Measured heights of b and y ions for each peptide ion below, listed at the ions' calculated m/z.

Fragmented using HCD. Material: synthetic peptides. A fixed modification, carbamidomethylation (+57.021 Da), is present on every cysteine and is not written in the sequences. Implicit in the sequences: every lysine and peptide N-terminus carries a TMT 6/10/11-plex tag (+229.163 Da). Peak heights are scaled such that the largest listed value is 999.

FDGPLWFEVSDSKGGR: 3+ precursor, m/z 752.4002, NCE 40
#1 (175.119, 210) = y1+
#2 (232.140, 30) = y2+
#3 (289.162, 70) = y3+
#4 (323.714, 30) = y4++
#5 (367.230, 619) = y5++
#6 (377.239, 180) = b1+
#7 (424.743, 30) = y6++
#8 (468.259, 50) = y7++
#9 (492.266, 849) = b2+
#10 (517.793, 190) = y8++
#11 (549.287, 609) = b3+
#12 (582.315, 40) = y9++
#13 (646.340, 150) = b4+
#14 (655.849, 80) = y10++
#15 (733.452, 450) = y5+
#16 (748.888, 100) = y11++
#17 (759.424, 999) = b5+
#18 (805.430, 50) = y12++
#19 (848.479, 100) = y6+
#20 (853.957, 90) = y13++
#21 (882.468, 280) = y14++
#22 (935.511, 320) = y7+
#23 (939.981, 50) = y15++
#24 (945.503, 350) = b6+
#25 (1034.579, 250) = y8+
#26 (1041.041, 70) = b15++
#27 (1092.572, 100) = b7+
#28 (1163.622, 260) = y9+
#29 (1221.614, 130) = b8+
#30 (1310.690, 340) = y10+
#31 (1320.683, 40) = b9+
#32 (1496.770, 120) = y11+
#33 (1522.742, 50) = b11+
#34 (1609.854, 80) = y12+

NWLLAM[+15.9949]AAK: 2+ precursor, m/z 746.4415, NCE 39
#1 (344.213, 999) = b1+
#2 (376.276, 509) = y1+
#3 (447.313, 370) = y2+
#4 (518.350, 410) = y3+
#5 (530.292, 929) = b2+
#6 (643.377, 919) = b3+
#7 (665.385, 50) = y4+
#8 (736.422, 80) = y5+
#9 (756.461, 529) = b4+
#10 (827.498, 340) = b5+
#11 (849.507, 50) = y6+
#12 (962.591, 20) = y7+
#13 (974.533, 20) = b6+
#14 (1045.570, 10) = b7+
#15 (1116.607, 10) = b8+

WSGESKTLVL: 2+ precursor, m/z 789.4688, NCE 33
#1 (231.170, 30) = y2+
#2 (416.250, 200) = b1+
#3 (503.282, 70) = b2+
#4 (560.303, 20) = b3+
#5 (567.321, 110) = b6++
#6 (617.845, 270) = b7++
#7 (674.387, 769) = b8++
#8 (689.346, 80) = b4+
#9 (723.922, 999) = b9++
#10 (776.378, 20) = b5+
#11 (802.560, 20) = y5+
#12 (889.592, 50) = y6+
#13 (1075.656, 40) = y8+
#14 (1162.688, 100) = y9+

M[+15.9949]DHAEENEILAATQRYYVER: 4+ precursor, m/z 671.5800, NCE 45
#1 (175.119, 999) = y1+
#2 (283.650, 208) = y4++
#3 (304.162, 97) = y2+
#4 (315.149, 805) = b3++
#5 (350.668, 222) = b4++
#6 (372.193, 14) = y8+++
#7 (377.206, 42) = b1+
#8 (403.230, 97) = y3+
#9 (415.189, 236) = b5++
#10 (443.233, 28) = y6++
#11 (457.246, 28) = y11+++
#12 (479.711, 125) = b6++
#13 (492.233, 264) = b2+
#14 (507.262, 42) = y7++
#15 (536.732, 111) = b7++
#16 (557.786, 28) = y8++
#17 (566.293, 264) = y4+
#18 (593.304, 83) = y9++
#19 (601.253, 83) = b8++
#20 (628.823, 194) = y10++
#21 (629.291, 250) = b3+
#22 (685.365, 278) = y11++
#23 (700.329, 55) = b4+
#24 (729.357, 250) = y5+
#25 (731.363, 14) = y18+++
#26 (741.907, 153) = y12++
#27 (806.428, 69) = y13++
#28 (829.371, 14) = b5+
#29 (863.450, 69) = y14++
#30 (927.971, 42) = y15++
#31 (992.492, 42) = y16++
#32 (1013.516, 14) = y7+
#33 (1028.011, 28) = y17++
#34 (1185.601, 28) = y9+
#35 (1256.638, 28) = y10+
#36 (1369.722, 14) = y11+

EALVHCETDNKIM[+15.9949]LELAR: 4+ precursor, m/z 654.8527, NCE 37
#1 (175.119, 180) = y1+
#2 (246.156, 20) = y2+
#3 (359.213, 20) = b1+
#4 (359.240, 80) = y3+
#5 (390.234, 310) = b5++
#6 (430.250, 240) = b2+
#7 (431.247, 50) = y7++
#8 (470.250, 130) = b6++
#9 (488.283, 40) = y4+
#10 (534.771, 120) = b7++
#11 (543.334, 739) = b3+
#12 (585.295, 30) = b8++
#13 (585.975, 140) = b11+++
#14 (601.367, 50) = y5+
#15 (609.876, 20) = y8++
#16 (623.670, 70) = b12+++
#17 (642.402, 999) = b4+
#18 (642.808, 110) = b9++
#19 (659.003, 90) = y14+++
#20 (666.897, 80) = y9++
#21 (672.681, 40) = b13+++
#22 (699.830, 30) = b10++
#23 (724.411, 30) = y10++
#24 (748.402, 30) = y6+
#25 (753.390, 30) = b15+++
#26 (774.935, 50) = y11++
#27 (779.461, 90) = b5+
#28 (839.456, 70) = y12++
#29 (878.459, 30) = b11++
#30 (919.471, 100) = y13++
#31 (988.001, 20) = y14++

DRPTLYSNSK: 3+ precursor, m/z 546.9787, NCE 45
#1 (251.153, 250) = b2++
#2 (299.679, 20) = b3++
#3 (345.197, 549) = b1+
#4 (350.203, 180) = b4++
#5 (376.276, 699) = y1+
#6 (406.745, 150) = b5++
#7 (463.308, 769) = y2+
#8 (488.277, 150) = b6++
#9 (501.298, 200) = b2+
#10 (531.793, 120) = b7++
#11 (577.351, 490) = y3+
#12 (588.814, 170) = b8++
#13 (632.330, 60) = b9++
#14 (647.869, 120) = y9++
#15 (664.383, 999) = y4+
#16 (699.399, 60) = b4+
#17 (812.483, 70) = b5+
#18 (827.446, 270) = y5+
#19 (940.530, 90) = y6+
#20 (975.546, 60) = b6+
#21 (1041.578, 20) = y7+
#22 (1062.578, 30) = b7+
#23 (1138.631, 90) = y8+
#24 (1176.621, 50) = b8+
#25 (1263.653, 30) = b9+

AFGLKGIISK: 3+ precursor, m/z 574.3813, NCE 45
#1 (301.207, 999) = b1+
#2 (376.276, 450) = y1+
#3 (448.276, 390) = b2+
#4 (463.308, 849) = y2+
#5 (488.323, 190) = b5++
#6 (505.297, 649) = b3+
#7 (516.834, 440) = b6++
#8 (552.381, 120) = y6++
#9 (573.376, 300) = b7++
#10 (576.392, 559) = y3+
#11 (608.923, 50) = y7++
#12 (618.381, 390) = b4+
#13 (629.918, 100) = b8++
#14 (637.434, 130) = y8++
#15 (673.434, 30) = b9++
#16 (689.476, 140) = y4+
#17 (710.968, 120) = y9++
#18 (746.497, 669) = y5+
#19 (975.639, 40) = b5+
#20 (1032.661, 70) = b6+
#21 (1145.745, 30) = b7+